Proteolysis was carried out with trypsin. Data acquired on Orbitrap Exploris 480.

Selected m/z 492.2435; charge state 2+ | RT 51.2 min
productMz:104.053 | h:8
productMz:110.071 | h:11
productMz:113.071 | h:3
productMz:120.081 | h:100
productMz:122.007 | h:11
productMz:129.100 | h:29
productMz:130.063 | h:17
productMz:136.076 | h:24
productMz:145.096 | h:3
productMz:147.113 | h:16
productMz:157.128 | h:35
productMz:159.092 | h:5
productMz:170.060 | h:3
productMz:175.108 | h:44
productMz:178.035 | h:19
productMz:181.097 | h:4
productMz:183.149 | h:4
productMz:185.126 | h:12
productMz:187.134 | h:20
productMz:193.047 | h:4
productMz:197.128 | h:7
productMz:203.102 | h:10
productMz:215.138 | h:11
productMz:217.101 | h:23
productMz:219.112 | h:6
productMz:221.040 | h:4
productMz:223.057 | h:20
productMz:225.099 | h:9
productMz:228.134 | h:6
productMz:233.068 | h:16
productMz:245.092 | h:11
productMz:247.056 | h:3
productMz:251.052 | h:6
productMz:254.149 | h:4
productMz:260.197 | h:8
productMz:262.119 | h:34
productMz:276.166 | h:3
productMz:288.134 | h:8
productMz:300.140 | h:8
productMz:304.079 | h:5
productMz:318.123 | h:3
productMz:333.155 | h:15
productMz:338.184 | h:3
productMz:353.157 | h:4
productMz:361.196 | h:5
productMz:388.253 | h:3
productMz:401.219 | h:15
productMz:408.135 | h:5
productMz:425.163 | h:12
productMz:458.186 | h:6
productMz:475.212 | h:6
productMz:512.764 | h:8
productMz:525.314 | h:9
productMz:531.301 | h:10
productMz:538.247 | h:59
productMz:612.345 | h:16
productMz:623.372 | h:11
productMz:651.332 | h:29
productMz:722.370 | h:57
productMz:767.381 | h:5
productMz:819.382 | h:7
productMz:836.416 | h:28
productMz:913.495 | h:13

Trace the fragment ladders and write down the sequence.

The precursor m/z of 492.2435 at charge 2+ translates to a neutral mass of 982.472 Da.

For the y series, read from the C-terminus and start from water plus a proton (19.018):
y2 276.166: +257.148 = a gap that fits E + K, or R + T (order open)
y3 425.163: +148.997 = C(+45.99)
y4 538.247: +113.084 = L/I
y5 651.332: +113.085 = L/I
y6 722.370: +71.038 = A
y7 836.416: +114.046 = N
The gap from the last y ion to the whole peptide (MH+) is 147.06, which corresponds to F

b series, N-terminal end first, starting from the mass of a proton (1.007):
b2 262.119: +261.112 = a gap that fits F + N (order open)
b3 333.155: +71.036 = A

Together the steps give FNALLC(mmts)(257.148 Da), with each open stretch written as its mass. L is written for L/I.

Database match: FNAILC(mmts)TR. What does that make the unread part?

- TR: calculated 257.149, observed 257.148
Whole peptide: calculated 982.473 Da, measured 982.472.

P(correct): 99%
Marked peaks: 276.166 y2+ | 425.163 y3+ | 538.247 y4+ | 651.332 y5+ | 722.370 y6+ | 836.416 y7+ | 262.119 b2+ | 333.155 b3+ | 408.135 y3-NH3+ | 819.382 y7-NH3+ | 245.092 b2-NH3+ | 223.057 int(C(mmts)T-CO) | 251.052 int(C(mmts)T) | 120.081 immonium F